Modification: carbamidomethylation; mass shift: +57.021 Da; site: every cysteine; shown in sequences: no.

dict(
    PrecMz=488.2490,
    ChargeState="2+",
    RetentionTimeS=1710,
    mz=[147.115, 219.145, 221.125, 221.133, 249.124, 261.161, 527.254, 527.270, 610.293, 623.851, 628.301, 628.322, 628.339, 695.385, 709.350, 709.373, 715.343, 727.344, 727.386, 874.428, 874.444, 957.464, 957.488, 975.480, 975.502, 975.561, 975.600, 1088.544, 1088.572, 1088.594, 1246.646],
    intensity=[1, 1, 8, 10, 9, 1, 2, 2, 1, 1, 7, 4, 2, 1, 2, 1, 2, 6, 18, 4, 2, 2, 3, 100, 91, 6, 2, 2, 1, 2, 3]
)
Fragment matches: 147.115: y1, 221.125: a2, 249.124: b2, 527.254: y4, 610.293: y5-H2O, 628.301: y5, 709.373: y6-H2O, 715.343: b6, 727.386: y6, 874.444: y7
Match: TFVTHENK (very high, 99%)
PTMs: none
Chemical formula: C43H66N12O14
Precursor error: +1.3 ppm
Share of listed intensity explained: 18%
Backbone bonds with an ion: 6 of 7
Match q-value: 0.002
Stretches of unproven order: H5-E6

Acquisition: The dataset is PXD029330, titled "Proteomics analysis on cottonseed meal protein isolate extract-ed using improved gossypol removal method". In terms of species, the sample is from Gossypium hirsutum. Sample conditions: material: cottonseed meal protein isolate; treatment: gossypol removal (phosphoric acid in ethanol). The protease used was trypsin. Mass spectrometer: TripleTOF 6600.